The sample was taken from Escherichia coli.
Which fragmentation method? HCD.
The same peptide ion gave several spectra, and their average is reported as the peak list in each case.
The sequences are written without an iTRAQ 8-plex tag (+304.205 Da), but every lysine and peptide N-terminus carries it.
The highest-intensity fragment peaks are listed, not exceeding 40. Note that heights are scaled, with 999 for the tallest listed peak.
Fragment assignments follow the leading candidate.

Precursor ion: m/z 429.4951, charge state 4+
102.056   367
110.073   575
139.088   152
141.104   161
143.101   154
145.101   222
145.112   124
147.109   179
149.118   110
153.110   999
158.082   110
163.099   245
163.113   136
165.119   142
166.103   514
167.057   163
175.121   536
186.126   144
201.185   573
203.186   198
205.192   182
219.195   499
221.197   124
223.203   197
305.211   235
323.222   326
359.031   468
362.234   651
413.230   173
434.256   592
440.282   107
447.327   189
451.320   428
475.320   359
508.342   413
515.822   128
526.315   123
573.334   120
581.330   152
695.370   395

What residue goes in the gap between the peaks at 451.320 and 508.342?
Observed 57.022, residue mass 57.021, matched to glycine (G).

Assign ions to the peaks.
  434.256 b1
  451.320 y1
  508.342 y2
  695.370 b3
  102.056 imm. E
  305.211 intact tag
  581.330 b2

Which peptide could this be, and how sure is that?
EFNVEANVGK (0.99)

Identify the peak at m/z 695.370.
Identity of m/z 695.370: b3 - the first 3 residues (EFN), charge 1+.